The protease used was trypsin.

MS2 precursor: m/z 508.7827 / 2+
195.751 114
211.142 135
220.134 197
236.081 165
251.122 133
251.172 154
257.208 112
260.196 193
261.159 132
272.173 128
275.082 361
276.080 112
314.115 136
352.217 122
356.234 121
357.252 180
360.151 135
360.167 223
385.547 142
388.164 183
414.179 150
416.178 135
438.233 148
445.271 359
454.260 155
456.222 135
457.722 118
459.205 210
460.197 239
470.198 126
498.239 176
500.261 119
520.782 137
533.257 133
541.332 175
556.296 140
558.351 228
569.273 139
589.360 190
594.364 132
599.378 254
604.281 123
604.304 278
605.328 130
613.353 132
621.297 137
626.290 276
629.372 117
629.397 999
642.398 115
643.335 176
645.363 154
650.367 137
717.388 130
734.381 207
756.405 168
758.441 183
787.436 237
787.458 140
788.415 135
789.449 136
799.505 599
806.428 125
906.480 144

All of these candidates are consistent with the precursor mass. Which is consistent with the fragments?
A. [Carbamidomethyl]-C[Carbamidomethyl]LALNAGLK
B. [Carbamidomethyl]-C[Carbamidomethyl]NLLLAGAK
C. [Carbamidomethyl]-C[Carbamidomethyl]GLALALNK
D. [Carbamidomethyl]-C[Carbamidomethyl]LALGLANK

[Carbamidomethyl]-C[Carbamidomethyl]GLALALNK (C).

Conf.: 0.90
Fragment assignments:
y2: 261.16
b2: 275.08
a3: 360.17
b3: 388.16
y4: 445.27
b4: 459.21
parent-NH3^2: 500.26
y5-NH3: 541.33
y5: 558.35
y6: 629.40
b6: 643.34
b7: 756.41
y8: 799.51